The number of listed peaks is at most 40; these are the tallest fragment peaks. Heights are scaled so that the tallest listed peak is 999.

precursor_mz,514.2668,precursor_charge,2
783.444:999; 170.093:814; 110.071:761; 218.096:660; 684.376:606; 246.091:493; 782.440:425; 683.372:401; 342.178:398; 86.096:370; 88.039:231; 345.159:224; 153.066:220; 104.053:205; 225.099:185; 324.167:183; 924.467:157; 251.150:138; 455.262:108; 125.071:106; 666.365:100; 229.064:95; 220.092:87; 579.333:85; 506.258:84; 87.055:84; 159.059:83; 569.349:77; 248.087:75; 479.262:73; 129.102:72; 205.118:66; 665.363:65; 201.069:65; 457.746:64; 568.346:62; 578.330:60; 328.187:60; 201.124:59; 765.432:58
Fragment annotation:
y2 205.118
y3 342.178
y4 455.262
y5 568.346
y6 683.372
y7 782.440
b2 246.091
b3 345.159
y3-H2O 324.167
y6-H2O 665.363
b2-NH3 229.064
a1 87.055
a2 218.096
internal HS 225.099
internal IH 251.150
internal VDI 328.187
internal DIIH 479.262
imm. L/I 86.096
imm. D 88.039
imm. M 104.053
imm. H 110.071
Proposed peptide: NMVDIIHSV
Assignment confidence: 0.99
Modifications: none
Precursor mass error: +2.2 ppm
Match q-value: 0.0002
Taxon: Homo sapiens

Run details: The sample was prepared from Homo sapiens. Sample conditions: run type: fraction series; strain: SK-N-MC expressing HLA-A*02:01; material: cells; health: Ewing sarcoma; treatment: interferon gamma; dose: 100 IU/mL; time: 24 h; extract: HLA class I peptides (bb7.2 immunoprecipitation); fraction: 4. The peptides were measured without protease digestion. Fragmentation by HCD; spectra measured on Orbitrap Fusion.